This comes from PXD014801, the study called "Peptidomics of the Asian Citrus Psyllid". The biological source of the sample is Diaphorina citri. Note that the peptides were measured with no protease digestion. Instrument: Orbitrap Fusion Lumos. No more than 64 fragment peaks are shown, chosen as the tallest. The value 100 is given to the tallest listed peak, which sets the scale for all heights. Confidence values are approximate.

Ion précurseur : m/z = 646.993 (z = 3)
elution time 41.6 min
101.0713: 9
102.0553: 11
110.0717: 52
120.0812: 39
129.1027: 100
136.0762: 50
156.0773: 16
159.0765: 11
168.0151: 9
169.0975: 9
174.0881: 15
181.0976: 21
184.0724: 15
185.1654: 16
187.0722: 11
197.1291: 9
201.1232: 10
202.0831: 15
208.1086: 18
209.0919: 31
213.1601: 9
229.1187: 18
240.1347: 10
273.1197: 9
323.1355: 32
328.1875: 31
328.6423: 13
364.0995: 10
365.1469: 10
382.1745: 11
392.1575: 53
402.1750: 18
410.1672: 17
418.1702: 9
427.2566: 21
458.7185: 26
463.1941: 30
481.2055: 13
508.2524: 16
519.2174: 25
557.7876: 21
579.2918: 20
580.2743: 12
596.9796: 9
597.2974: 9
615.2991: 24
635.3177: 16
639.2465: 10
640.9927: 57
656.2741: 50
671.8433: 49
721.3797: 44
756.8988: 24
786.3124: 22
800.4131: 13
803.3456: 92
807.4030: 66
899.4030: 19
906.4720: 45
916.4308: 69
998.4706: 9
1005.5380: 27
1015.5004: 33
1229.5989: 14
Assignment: QPNSAVLDVVIFHRDDN
Probability: 0.99
Could also be: none found
PTMs: none | Elemental formula: C84H131N25O28 | Calculated mass: 1937.9595 Da | Cleavages seen: 11 of 16 | Organism: Diaphorina citri | Order taken from the database: Q1-N3, R14-N17
Assigned peaks:
803.3456	y(6)
916.4308	y(7)
807.4030	b(8)-18
640.9927	parent-18(3+)
110.0717	imm H
656.2741	y(5)
671.8433	y(11)(2+)
906.4720	b(9)-18
721.3797	y(12)(2+)
120.0812	imm F
1015.5004	y(8)
323.1355	b(3)-17
328.1875	VLD internal
209.0919	b(2)-17
1005.5380	b(10)-18
458.7185	y(7)(2+)
519.2174	y(4)
756.8988	y(13)(2+)
615.2991	y(10)(2+)
786.3124	y(6)-17
427.2566	VLDV internal
557.7876	y(9)(2+)
579.2918	b(6)-18
899.4030	y(7)-17
402.1750	y(6)(2+)
208.1086	b(2)-18
229.1187	LD internal
410.1672	b(4)-17
508.2524	y(8)(2+)
185.1654	VL-28 internal
184.0724	NS-18 internal
202.0831	NS internal
174.0881	NS-28 internal
1229.5989	y(10)
328.6423	y(5)(2+)
800.4131	y(14)(2+)
481.2055	b(5)-17
580.2743	b(6)-17
159.0765	SA internal
201.1232	LD-28 internal
639.2465	y(5)-17
273.1197	NSA internal
998.4706	y(8)-17
597.2974	b(6)
213.1601	VL internal
101.0713	a(1)